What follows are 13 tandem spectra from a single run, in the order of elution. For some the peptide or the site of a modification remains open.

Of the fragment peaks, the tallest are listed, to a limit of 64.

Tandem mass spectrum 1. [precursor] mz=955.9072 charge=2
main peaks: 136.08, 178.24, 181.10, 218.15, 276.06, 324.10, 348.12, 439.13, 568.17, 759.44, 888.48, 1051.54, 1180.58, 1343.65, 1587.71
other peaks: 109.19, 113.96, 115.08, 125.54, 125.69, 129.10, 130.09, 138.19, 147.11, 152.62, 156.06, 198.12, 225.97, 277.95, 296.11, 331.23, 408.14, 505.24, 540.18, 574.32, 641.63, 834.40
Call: YC[Carbamidomethyl]DEYEYEK[Carbamidomethyl]NEIAK (confidence 0.75); or something unlisted (confidence 0.25)
Interpreted peaks:
m/z 147.11: y1
m/z 218.15: y2
m/z 331.23: y3
m/z 574.32: y5
m/z 759.44: y6
m/z 888.48: y7
m/z 1051.54: y8
m/z 1180.58: y9
m/z 1343.65: y10
m/z 1587.71: y12
m/z 324.10: b2
m/z 439.13: b3
m/z 568.17: b4
m/z 129.10: y1-H2O
m/z 130.09: y1-NH3
m/z 296.11: a2
m/z 540.18: a4
m/z 276.06: C[Carbamidomethyl]D internal
m/z 408.14: DEY internal
m/z 136.08: imm. Y

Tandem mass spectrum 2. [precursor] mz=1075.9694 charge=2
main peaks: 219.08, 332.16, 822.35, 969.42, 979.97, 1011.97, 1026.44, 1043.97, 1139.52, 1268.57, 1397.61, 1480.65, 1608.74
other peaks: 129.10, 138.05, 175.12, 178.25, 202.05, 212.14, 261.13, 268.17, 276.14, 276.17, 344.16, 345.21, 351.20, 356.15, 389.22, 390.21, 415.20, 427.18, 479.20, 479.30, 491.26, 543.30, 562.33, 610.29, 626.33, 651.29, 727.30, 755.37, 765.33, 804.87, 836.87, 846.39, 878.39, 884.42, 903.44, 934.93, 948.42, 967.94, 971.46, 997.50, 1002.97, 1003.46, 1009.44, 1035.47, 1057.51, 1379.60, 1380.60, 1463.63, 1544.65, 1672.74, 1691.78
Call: AMIM[Dioxidation]KM[Oxidation]EELGFGNC[Carbamidomethyl]TNTR (confidence 0.80); or AM[Dioxidation]IMKM[Oxidation]EELGFGNC[Carbamidomethyl]TNTR (confidence 0.10)
Same sequence; the site is what is uncertain.
Interpreted peaks for the first candidate:
m/z 175.12: y1
m/z 276.17: y2
m/z 390.21: y3
m/z 491.26: y4
m/z 651.29: y5
m/z 765.33: y6
m/z 822.35: y7
m/z 969.42: y8
m/z 1026.44: y9
m/z 1139.52: y10
m/z 1268.57: y11
m/z 1397.61: y12
m/z 1544.65: y13
m/z 1672.74: y14
m/z 836.87: y14++
m/z 479.20: b4
m/z 1379.60: y12-H2O
m/z 1480.65: y13-CH4SO
m/z 1608.74: y14-CH4SO
m/z 804.87: y14-CH4SO++
m/z 948.42: b8-CH4SO
m/z 1043.97: parent-CH4SO++
m/z 276.14: KM[Oxidation] internal
m/z 1380.60: y12-H2O M+1

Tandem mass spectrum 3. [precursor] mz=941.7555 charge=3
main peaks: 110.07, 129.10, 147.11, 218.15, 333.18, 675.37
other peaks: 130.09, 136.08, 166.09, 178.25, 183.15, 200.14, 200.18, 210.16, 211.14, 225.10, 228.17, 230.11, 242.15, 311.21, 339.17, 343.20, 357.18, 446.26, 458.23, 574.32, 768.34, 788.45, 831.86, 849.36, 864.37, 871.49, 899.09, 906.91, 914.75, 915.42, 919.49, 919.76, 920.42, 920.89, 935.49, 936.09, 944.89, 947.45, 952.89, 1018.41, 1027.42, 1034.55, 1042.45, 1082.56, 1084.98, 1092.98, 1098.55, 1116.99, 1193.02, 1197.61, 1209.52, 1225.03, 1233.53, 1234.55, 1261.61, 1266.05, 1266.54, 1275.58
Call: KVMSELQDM[Dioxidation]DESHYYM[Oxidation]ITQLDAK (confidence 0.55); or KVM[Dioxidation]SELQDMDESHYYM[Oxidation]ITQLDAK (confidence 0.30); or something unlisted (confidence 0.15)
Same sequence; the site is what is uncertain.
Interpreted peaks for the first candidate:
m/z 147.11: y1
m/z 218.15: y2
m/z 333.18: y3
m/z 446.26: y4
m/z 574.32: y5
m/z 675.37: y6
m/z 788.45: y7
m/z 935.49: y8
m/z 1098.55: y9
m/z 1261.61: y10
m/z 228.17: b2
m/z 1209.52: b10
m/z 944.89: b15++
m/z 1018.41: b16++
m/z 129.10: y1-H2O
m/z 130.09: y1-NH3
m/z 200.14: y2-H2O
m/z 871.49: y8-CH4SO
m/z 1034.55: y9-CH4SO
m/z 1197.61: y10-CH4SO
m/z 210.16: b2-H2O
m/z 211.14: b2-NH3
m/z 200.18: a2
m/z 920.42: parent-CH4SO+++
m/z 936.09: parent-NH3+++
m/z 225.10: SH internal
m/z 230.11: TQ internal
m/z 242.15: LQ internal
m/z 343.20: ITQ internal
m/z 357.18: LQD internal
m/z 458.23: SELQ internal
m/z 110.07: imm. H
m/z 136.08: imm. Y

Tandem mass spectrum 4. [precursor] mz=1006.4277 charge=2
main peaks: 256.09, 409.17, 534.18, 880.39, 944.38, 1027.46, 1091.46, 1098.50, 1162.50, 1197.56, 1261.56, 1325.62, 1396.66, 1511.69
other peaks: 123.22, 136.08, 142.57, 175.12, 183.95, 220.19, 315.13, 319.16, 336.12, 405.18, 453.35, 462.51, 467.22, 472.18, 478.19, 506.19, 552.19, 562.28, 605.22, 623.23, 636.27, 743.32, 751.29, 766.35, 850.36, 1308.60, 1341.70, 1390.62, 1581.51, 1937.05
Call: N[Deamidated]TGYDAQVAFNSGNSM[Oxidation]YR (confidence 0.90)
Interpreted peaks:
m/z 175.12: y1
m/z 743.32: y6
m/z 944.38: y8
m/z 1091.46: y9
m/z 1162.50: y10
m/z 1261.56: y11
m/z 552.19: b5
m/z 623.23: b6
m/z 751.29: b7
m/z 850.36: b8
m/z 766.35: y7-CH4SO
m/z 880.39: y8-CH4SO
m/z 1027.46: y9-CH4SO
m/z 1098.50: y10-CH4SO
m/z 1197.56: y11-CH4SO
m/z 1325.62: y12-CH4SO
m/z 1396.66: y13-CH4SO
m/z 1511.69: y14-CH4SO
m/z 256.09: b3-H2O
m/z 534.18: b5-H2O
m/z 605.22: b6-H2O
m/z 315.13: DAQ internal
m/z 336.12: GYD internal
m/z 478.19: YDAQ internal
m/z 136.08: imm. Y

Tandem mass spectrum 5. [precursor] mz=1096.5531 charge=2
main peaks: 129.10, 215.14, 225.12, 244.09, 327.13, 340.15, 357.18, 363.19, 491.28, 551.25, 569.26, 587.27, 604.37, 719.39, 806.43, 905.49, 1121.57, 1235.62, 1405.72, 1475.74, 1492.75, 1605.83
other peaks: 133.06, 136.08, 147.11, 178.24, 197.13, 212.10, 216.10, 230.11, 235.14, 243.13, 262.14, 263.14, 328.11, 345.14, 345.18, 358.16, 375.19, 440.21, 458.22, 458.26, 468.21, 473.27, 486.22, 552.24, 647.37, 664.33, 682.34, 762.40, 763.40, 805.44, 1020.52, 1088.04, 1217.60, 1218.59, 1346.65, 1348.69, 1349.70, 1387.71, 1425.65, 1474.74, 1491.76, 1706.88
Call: ELDQTISGLNTDVSN[Deamidated]LKTDK (confidence 0.99)
Interpreted peaks:
m/z 147.11: y1
m/z 262.14: y2
m/z 363.19: y3
m/z 491.28: y4
m/z 604.37: y5
m/z 719.39: y6
m/z 806.43: y7
m/z 905.49: y8
m/z 1020.52: y9
m/z 1121.57: y10
m/z 1235.62: y11
m/z 1348.69: y12
m/z 1405.72: y13
m/z 1492.75: y14
m/z 1605.83: y15
m/z 1706.88: y16
m/z 243.13: b2
m/z 358.16: b3
m/z 486.22: b4
m/z 587.27: b5
m/z 129.10: y1-H2O
m/z 345.18: y3-H2O
m/z 473.27: y4-H2O
m/z 1217.60: y11-H2O
m/z 1218.59: y11-NH3
m/z 1387.71: y13-H2O
m/z 1474.74: y14-H2O
m/z 225.12: b2-H2O
m/z 340.15: b3-H2O
m/z 468.21: b4-H2O
m/z 569.26: b5-H2O
m/z 682.34: b6-H2O
m/z 215.14: a2
m/z 458.22: a4
m/z 1088.04: parent-NH3++
m/z 212.10: QT-H2O internal
m/z 216.10: NT internal
m/z 230.11: QT internal
m/z 244.09: DQ internal
m/z 327.13: DQT-H2O internal
m/z 345.14: DQT internal
m/z 357.18: LDQ internal
m/z 458.26: N[Deamidated]LKT internal
m/z 1349.70: y12 M+1
m/z 1475.74: y14-H2O M+1

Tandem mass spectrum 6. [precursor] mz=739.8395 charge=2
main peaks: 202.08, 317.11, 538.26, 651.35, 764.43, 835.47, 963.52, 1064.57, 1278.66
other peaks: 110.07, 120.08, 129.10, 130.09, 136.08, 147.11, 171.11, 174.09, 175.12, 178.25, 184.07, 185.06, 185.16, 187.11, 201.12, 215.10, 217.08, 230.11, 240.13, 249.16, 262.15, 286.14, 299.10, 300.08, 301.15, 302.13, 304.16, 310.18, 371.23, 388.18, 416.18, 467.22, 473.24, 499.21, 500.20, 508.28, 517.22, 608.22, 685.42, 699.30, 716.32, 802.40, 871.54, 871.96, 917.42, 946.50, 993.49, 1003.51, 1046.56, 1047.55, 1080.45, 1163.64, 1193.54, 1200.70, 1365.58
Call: LGDIM[Dioxidation]DTDLYYK (confidence 0.40); or something unlisted (confidence 0.60)
Interpreted peaks:
m/z 147.11: y1
m/z 310.18: y2
m/z 473.24: y3
m/z 802.40: y6
m/z 917.42: y7
m/z 1080.45: y8
m/z 1193.54: y9
m/z 1365.58: y11
m/z 171.11: b2
m/z 286.14: b3
m/z 129.10: y1-H2O
m/z 130.09: y1-NH3
m/z 136.08: imm. Y

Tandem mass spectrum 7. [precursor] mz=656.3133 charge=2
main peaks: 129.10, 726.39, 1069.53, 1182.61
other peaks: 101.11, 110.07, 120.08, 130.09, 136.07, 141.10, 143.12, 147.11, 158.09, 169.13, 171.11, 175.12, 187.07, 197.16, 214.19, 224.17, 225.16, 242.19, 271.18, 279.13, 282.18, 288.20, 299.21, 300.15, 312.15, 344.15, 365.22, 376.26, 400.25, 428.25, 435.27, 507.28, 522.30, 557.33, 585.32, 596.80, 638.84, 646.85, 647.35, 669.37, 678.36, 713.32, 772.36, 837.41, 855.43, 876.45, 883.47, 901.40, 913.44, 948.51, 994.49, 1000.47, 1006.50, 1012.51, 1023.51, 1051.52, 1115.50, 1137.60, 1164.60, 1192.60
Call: PVDVEYASEFR (confidence 0.70); or something unlisted (confidence 0.30)
Interpreted peaks:
m/z 175.12: y1
m/z 772.36: y6
m/z 901.40: y7
m/z 1000.47: y8
m/z 1115.50: y9
m/z 312.15: b3
m/z 158.09: y1-NH3
m/z 169.13: a2
m/z 120.08: imm. F
m/z 136.07: imm. Y

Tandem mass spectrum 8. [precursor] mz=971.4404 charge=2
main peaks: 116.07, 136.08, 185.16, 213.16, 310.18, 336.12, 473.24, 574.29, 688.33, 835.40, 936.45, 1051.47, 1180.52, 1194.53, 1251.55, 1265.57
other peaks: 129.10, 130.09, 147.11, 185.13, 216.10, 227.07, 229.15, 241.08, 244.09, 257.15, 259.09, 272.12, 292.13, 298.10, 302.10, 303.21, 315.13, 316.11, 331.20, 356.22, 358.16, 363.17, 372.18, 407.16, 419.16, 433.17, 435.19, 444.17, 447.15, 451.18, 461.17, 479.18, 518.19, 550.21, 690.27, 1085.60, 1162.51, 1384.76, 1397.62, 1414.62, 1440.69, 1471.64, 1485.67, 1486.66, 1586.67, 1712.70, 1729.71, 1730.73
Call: VLE[Methyl]DGYAEDTFNTYYK (confidence 0.90)
Interpreted peaks:
m/z 147.11: y1
m/z 310.18: y2
m/z 473.24: y3
m/z 574.29: y4
m/z 688.33: y5
m/z 835.40: y6
m/z 936.45: y7
m/z 1051.47: y8
m/z 1180.52: y9
m/z 1251.55: y10
m/z 1414.62: y11
m/z 1471.64: y12
m/z 1586.67: y13
m/z 1729.71: y14
m/z 213.16: b2
m/z 356.22: b3
m/z 129.10: y1-H2O
m/z 130.09: y1-NH3
m/z 1162.51: y9-H2O
m/z 1712.70: y14-NH3
m/z 185.16: a2
m/z 216.10: NT internal
m/z 229.15: LE[Methyl]-CO internal
m/z 241.08: E[Methyl]D-H2O internal
m/z 257.15: LE[Methyl] internal
m/z 259.09: E[Methyl]D internal
m/z 292.13: GYA internal
m/z 298.10: E[Methyl]DG-H2O internal
m/z 316.11: E[Methyl]DG internal
m/z 336.12: DGY internal
m/z 363.17: TFN internal
m/z 372.18: LE[Methyl]D internal
m/z 407.16: DGYA internal
m/z 479.18: E[Methyl]DGY internal
m/z 136.08: imm. Y
m/z 1730.73: y14 M+1

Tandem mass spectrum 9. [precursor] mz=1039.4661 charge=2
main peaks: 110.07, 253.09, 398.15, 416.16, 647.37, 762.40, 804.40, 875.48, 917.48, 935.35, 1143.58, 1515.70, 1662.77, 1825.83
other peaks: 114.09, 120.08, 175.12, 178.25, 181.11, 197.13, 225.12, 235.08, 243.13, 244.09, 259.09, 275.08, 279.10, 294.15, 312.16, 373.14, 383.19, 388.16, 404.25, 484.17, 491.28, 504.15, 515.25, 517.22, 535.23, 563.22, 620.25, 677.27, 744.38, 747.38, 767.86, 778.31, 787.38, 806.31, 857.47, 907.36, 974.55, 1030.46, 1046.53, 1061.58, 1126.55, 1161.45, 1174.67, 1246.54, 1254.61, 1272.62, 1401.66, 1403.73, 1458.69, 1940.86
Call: HDYFGGEEPEIGTN[Ammonia-loss]GFGLR (confidence 0.65); or something unlisted (confidence 0.35)
Interpreted peaks:
m/z 175.12: y1
m/z 747.38: y7
m/z 804.40: y8
m/z 917.48: y9
m/z 1046.53: y10
m/z 1143.58: y11
m/z 1272.62: y12
m/z 1401.66: y13
m/z 1458.69: y14
m/z 1515.70: y15
m/z 1662.77: y16
m/z 1825.83: y17
m/z 1940.86: y18
m/z 253.09: b2
m/z 416.16: b3
m/z 563.22: b4
m/z 620.25: b5
m/z 677.27: b6
m/z 806.31: b7
m/z 935.35: b8
m/z 1161.45: b10
m/z 787.38: y8-NH3
m/z 1126.55: y11-NH3
m/z 1254.61: y12-H2O
m/z 235.08: b2-H2O
m/z 398.15: b3-H2O
m/z 388.16: a3
m/z 535.23: a4
m/z 778.31: a7
m/z 907.36: a8
m/z 1030.46: parent-H2O++
m/z 225.12: EI-H2O internal
m/z 243.13: EI internal
m/z 244.09: GGE internal
m/z 259.09: EE internal
m/z 279.10: DY internal
m/z 373.14: GGEE internal
m/z 110.07: imm. H
m/z 120.08: imm. F

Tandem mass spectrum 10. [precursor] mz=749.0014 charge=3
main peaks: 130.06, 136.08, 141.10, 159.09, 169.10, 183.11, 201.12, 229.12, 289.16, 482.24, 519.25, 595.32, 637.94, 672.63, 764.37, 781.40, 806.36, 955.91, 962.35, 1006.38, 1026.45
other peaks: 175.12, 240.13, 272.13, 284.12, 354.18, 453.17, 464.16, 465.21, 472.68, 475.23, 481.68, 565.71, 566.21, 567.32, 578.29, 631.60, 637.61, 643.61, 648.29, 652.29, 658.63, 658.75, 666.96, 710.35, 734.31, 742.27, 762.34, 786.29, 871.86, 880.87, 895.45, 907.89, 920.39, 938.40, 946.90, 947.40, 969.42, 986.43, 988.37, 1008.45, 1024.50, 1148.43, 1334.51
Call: IDPAANQIWWGYGTETENR and an aluminium ion in place of three protons (+23.958 Da), position not fixed by the fragments (confidence 0.40); or something unlisted (confidence 0.60)
Interpreted peaks:
m/z 175.12: y1
m/z 289.16: y2
m/z 519.25: y4
m/z 648.29: y5
m/z 806.36: y7
m/z 969.42: y8
m/z 1026.45: y9
m/z 734.31: b7
m/z 272.13: y2-NH3
m/z 240.13: PAA internal
m/z 354.18: PAAN internal
m/z 482.24: PAANQ internal
m/z 595.32: PAANQI internal
m/z 136.08: imm. Y
m/z 159.09: imm. W

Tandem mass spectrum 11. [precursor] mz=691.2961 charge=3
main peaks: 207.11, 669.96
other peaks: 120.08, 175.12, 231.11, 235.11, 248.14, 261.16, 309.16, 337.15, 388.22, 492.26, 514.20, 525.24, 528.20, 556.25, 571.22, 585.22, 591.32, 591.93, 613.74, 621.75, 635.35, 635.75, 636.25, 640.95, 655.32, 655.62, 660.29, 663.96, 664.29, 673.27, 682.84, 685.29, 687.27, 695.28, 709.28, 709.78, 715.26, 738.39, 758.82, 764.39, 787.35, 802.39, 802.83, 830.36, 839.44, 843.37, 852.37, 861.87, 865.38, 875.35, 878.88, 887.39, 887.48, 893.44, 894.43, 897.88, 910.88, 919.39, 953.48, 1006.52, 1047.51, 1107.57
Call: SFAEELPNENTFVSFM[Oxidation]R plus a calcium ion in place of two protons (+37.947 Da), site not determined (confidence 0.40); or something unlisted (confidence 0.60)
Interpreted peaks:
m/z 175.12: y1
m/z 556.25: y4
m/z 655.32: y5
m/z 802.39: y6
m/z 919.39: y15++
m/z 235.11: b2
m/z 715.26: b6
m/z 492.26: y4-CH4SO
m/z 591.32: y5-CH4SO
m/z 738.39: y6-CH4SO
m/z 839.44: y7-CH4SO
m/z 953.48: y8-CH4SO
m/z 875.35: y14-NH3++
m/z 887.39: y15-CH4SO++
m/z 910.88: y15-NH3++
m/z 207.11: a2
m/z 687.27: a6
m/z 669.96: parent-CH4SO+++
m/z 685.29: parent-H2O+++
m/z 120.08: imm. F

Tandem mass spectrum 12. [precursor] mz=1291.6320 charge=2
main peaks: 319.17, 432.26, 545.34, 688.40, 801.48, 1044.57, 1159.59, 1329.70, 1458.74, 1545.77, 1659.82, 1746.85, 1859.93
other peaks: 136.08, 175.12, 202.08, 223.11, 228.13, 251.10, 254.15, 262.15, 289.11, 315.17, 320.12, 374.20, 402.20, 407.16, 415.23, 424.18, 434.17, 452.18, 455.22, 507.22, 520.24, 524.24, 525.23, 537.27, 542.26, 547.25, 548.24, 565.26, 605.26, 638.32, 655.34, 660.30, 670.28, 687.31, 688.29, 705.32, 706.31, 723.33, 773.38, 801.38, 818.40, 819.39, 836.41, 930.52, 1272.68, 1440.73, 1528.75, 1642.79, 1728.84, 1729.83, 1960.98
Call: YSSNLGTISNSEGLDNE[Methyl]VE[Methyl]ILGSR (confidence 0.25); or something unlisted (confidence 0.75)
Interpreted peaks:
m/z 175.12: y1
m/z 262.15: y2
m/z 319.17: y3
m/z 432.26: y4
m/z 545.34: y5
m/z 688.40: y6
m/z 930.52: y8
m/z 1044.57: y9
m/z 1159.59: y10
m/z 1272.68: y11
m/z 1329.70: y12
m/z 1458.74: y13
m/z 1545.77: y14
m/z 1659.82: y15
m/z 1746.85: y16
m/z 1859.93: y17
m/z 1960.98: y18
m/z 251.10: b2
m/z 452.18: b4
m/z 565.26: b5
m/z 723.33: b7
m/z 836.41: b8
m/z 415.23: y4-NH3
m/z 1440.73: y13-H2O
m/z 1528.75: y14-NH3
m/z 1642.79: y15-NH3
m/z 1728.84: y16-H2O
m/z 1729.83: y16-NH3
m/z 320.12: b3-H2O
m/z 434.17: b4-H2O
m/z 547.25: b5-H2O
m/z 548.24: b5-NH3
m/z 605.26: b6-NH3
m/z 705.32: b7-H2O
m/z 706.31: b7-NH3
m/z 818.40: b8-H2O
m/z 819.39: b8-NH3
m/z 223.11: a2
m/z 424.18: a4
m/z 537.27: a5
m/z 202.08: SN internal
m/z 228.13: NL internal
m/z 289.11: SSN internal
m/z 315.17: SNL internal
m/z 402.20: SSNL internal
m/z 136.08: imm. Y

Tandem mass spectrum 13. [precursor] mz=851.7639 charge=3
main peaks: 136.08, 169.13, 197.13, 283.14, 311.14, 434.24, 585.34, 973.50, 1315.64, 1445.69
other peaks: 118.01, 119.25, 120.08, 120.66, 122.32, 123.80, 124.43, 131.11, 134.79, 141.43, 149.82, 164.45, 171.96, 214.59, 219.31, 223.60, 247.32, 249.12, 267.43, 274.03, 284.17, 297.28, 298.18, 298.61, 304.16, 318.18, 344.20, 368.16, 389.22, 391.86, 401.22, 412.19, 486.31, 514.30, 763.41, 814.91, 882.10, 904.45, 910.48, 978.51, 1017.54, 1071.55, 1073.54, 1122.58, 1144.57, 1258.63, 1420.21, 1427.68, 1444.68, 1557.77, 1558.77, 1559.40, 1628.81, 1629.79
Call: YFTPVFGLAIEGNAYFSNKPW[Trp->Kynurenin]K (confidence 0.90)
Interpreted peaks:
m/z 434.24: y3
m/z 763.41: y6
m/z 910.48: y7
m/z 1073.54: y8
m/z 1144.57: y9
m/z 1258.63: y10
m/z 1315.64: y11
m/z 1444.68: y12
m/z 1557.77: y13
m/z 1628.81: y14
m/z 814.91: y14++
m/z 973.50: y17++
m/z 1071.55: y19++
m/z 311.14: b2
m/z 412.19: b3
m/z 1427.68: y12-NH3
m/z 978.51: b9-H2O
m/z 283.14: a2
m/z 169.13: PV-CO internal
m/z 197.13: PV internal
m/z 249.12: FT internal
m/z 298.18: TPV internal
m/z 304.16: VFG internal
m/z 318.18: FGL internal
m/z 344.20: PVF internal
m/z 389.22: FGLA internal
m/z 401.22: PVFG internal
m/z 514.30: PVFGL internal
m/z 585.34: PVFGLA internal
m/z 120.08: imm. F
m/z 136.08: imm. Y
m/z 1445.69: y12 M+1
m/z 1558.77: y13 M+1

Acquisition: The material is from Prevotella intermedia ATCC 25611 = DSM 20706. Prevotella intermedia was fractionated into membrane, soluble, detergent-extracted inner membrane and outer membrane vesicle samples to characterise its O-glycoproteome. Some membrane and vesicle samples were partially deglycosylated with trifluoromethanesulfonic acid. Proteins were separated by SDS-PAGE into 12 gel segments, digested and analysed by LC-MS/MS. The sample: strain: ATCC 25611. Protease for the digest: trypsin. Data acquired on Orbitrap Fusion Lumos.